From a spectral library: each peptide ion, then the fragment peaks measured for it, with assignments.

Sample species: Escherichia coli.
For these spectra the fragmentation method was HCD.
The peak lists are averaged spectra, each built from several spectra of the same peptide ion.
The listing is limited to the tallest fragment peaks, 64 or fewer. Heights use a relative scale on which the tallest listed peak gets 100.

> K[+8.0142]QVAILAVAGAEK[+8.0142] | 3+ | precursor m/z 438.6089
90.095: 100
91.054: 5
100.112: 11
101.071: 15 Q immonium
102.055: 16 E immonium
110.071: 28
120.081: 35
129.102: 36
130.086: 5
136.076: 60
137.103: 22
137.116: 61 y1-18
143.118: 27
155.081: 10
155.127: 33 y1
157.133: 11
158.092: 5
159.091: 6
161.132: 8
167.103: 6
169.133: 5
175.119: 16
183.113: 7
185.165: 6
187.144: 26
197.128: 11
200.103: 17 AGA internal
201.087: 8
203.178: 9
209.092: 5
215.139: 9
226.118: 8
244.128: 5
248.148: 14 b2-17
249.160: 15
258.108: 7 GAE internal
265.174: 7 b2
266.159: 29 y2-18
280.188: 7
284.169: 14 y2
302.134: 6
329.145: 7 AGAE internal
346.234: 5 b3-18
355.206: 8 y3
364.243: 8 b3
400.229: 5
412.228: 28 y4
432.220: 5
435.280: 17 b4
470.224: 7
483.264: 37 y5
520.369: 7 a5
545.304: 7
548.364: 33 b5
582.333: 13 y6
599.338: 23
627.392: 5
653.370: 12 y7
661.447: 11 b6
732.484: 6 b7
745.383: 14
748.355: 7
762.407: 11
858.466: 8
P(correct): 0.99

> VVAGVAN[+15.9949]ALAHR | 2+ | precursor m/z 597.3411
120.081: 13
129.103: 71
130.087: 25
132.077: 12
133.043: 5
136.076: 25
147.113: 45
156.077: 6
158.092: 8 y1-17
169.134: 16
171.113: 6 VA internal
171.149: 100 a2
175.119: 45 y1
186.088: 5
197.129: 13
199.145: 65 b2
200.142: 7
214.155: 7
214.907: 33
242.150: 6
243.983: 5
244.166: 6
246.180: 5
248.160: 7
270.182: 9 b3
275.080: 13
284.986: 6
299.171: 6 AGVA internal
299.208: 13 a4
302.013: 24
312.178: 9 y2
319.197: 8
327.203: 37 b4
338.182: 6
341.218: 6
343.234: 57
383.216: 25 y3
396.188: 7
453.752: 11
458.260: 9
480.755: 7
489.270: 26
494.289: 11
498.273: 7 y10^2+
512.292: 12
533.281: 10
559.309: 7
565.311: 8
579.277: 7
583.327: 9
588.330: 8
679.369: 14
697.375: 18 y6
750.400: 24
751.393: 10 y7-17
768.414: 50 y7
867.481: 7 y8
906.485: 8
924.503: 26 y9
951.441: 5
953.443: 9
977.531: 20
978.519: 9 y10-17
995.539: 69 y10
P(correct): 0.99

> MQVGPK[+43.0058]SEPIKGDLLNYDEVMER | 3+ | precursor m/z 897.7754
185.092: 7
197.128: 15
199.107: 6
200.139: 16
201.123: 7
202.082: 6
211.144: 10 PI internal
212.103: 10
215.139: 21
233.095: 7 ME-28 internal
240.171: 8
242.150: 15
243.080: 27 b2-17
243.133: 20
260.106: 100 b2
261.089: 8 ME internal
268.166: 22
286.140: 11 GDL internal
304.161: 7 y2
313.187: 10
325.187: 33
339.240: 7 PIK internal
342.203: 14 DLL internal
355.197: 11
359.174: 15 b3
390.209: 9
412.221: 7
413.755: 12
454.231: 6
466.232: 7
484.239: 10
511.288: 8 PIKGD internal
523.250: 7
534.269: 16 y4
645.299: 9 y5-18
663.313: 40 y5
778.333: 19 y6
791.374: 10 y13^2+
826.501: 15
924.916: 7
941.407: 19 y7
994.526: 7
1004.994: 6
1055.446: 34 y8
1082.622: 6
1118.567: 8
1138.075: 10
1138.564: 16 y19^2+
1166.577: 32
1168.526: 16 y9
1169.544: 7 y9 13C
1199.675: 10
1205.602: 8
1216.114: 12
1216.615: 22 y21^2+
1217.091: 14
1281.603: 18 y10
1306.648: 9
1396.644: 9 y11
1453.666: 39 y12
1493.874: 7
1546.803: 9
1581.759: 12 y13
1791.890: 30 y15
P(correct): 0.99